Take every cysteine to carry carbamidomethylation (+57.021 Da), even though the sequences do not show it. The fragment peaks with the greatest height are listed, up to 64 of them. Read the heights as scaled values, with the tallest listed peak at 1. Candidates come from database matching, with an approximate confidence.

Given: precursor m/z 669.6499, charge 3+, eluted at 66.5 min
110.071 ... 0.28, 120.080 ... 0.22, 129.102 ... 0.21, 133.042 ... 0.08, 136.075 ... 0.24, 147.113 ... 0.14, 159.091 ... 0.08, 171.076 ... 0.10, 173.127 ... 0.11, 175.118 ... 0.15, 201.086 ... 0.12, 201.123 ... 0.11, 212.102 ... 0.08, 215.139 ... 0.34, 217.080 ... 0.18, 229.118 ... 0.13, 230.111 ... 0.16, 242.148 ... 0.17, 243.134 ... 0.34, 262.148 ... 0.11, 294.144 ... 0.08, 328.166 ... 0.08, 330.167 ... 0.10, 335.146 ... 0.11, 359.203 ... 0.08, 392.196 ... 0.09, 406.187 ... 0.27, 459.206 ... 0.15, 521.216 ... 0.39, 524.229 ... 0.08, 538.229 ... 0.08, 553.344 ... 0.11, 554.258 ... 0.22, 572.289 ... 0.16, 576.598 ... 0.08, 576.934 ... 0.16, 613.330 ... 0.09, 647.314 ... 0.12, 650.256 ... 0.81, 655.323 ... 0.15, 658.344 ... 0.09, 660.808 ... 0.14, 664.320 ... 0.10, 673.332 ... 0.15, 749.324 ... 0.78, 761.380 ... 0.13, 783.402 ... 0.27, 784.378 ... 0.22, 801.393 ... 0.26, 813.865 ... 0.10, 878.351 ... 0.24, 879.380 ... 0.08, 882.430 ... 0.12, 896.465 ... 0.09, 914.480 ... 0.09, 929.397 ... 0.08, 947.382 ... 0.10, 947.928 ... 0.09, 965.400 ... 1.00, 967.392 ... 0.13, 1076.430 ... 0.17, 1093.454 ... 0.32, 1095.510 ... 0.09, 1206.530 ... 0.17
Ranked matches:
1) LETDLTQLQSEVEDACR	99%
Modifications: only the fixed ones | Calculated mass: 2005.9262 Da | Source protein: Myosin-3 (Myh3, P13541) | Position in protein: 1731-1747 | Residues whose order the peaks leave open: L1-E2, T3-D4
Annotated peaks: 965.400 y8; 650.256 y5; 749.324 y6; 521.216 y4; 215.139 a2; 243.134 b2; 1093.454 y9; 783.402 b7-H2O; 406.187 y3; 801.393 b7; 878.351 y7; 784.378 b7-NH3; 217.080 internal-TD; 242.148 internal-QL; 1076.430 y9-NH3; 1206.530 y10; 230.111 internal-TQ; 572.289 b5; 655.323 b6-H2O; 175.118 y1; 459.206 b4; 673.332 b6; 229.118 internal-DL; 335.146 y2; 201.123 internal-DL-CO; 947.382 y8-H2O; 330.167 internal-TDL; 914.480 b8; 896.465 b8-H2O; 133.042 imm. C(cam); 212.102 internal-TQ-H2O; 538.229 y9-H2O 2+

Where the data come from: Sample from Mus musculus. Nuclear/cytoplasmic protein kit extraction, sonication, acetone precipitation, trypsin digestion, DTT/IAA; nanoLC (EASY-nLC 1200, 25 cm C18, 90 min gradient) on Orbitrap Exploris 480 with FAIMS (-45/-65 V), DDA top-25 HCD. Recorded for this sample: material: primary myoblasts; genotype: floxed control (Tnf flox); time: 2 days differentiation; extract: nuclear protein fraction. The protease used was trypsin. For these measurements the instrument was Orbitrap Exploris 480 and fragmentation was done by HCD.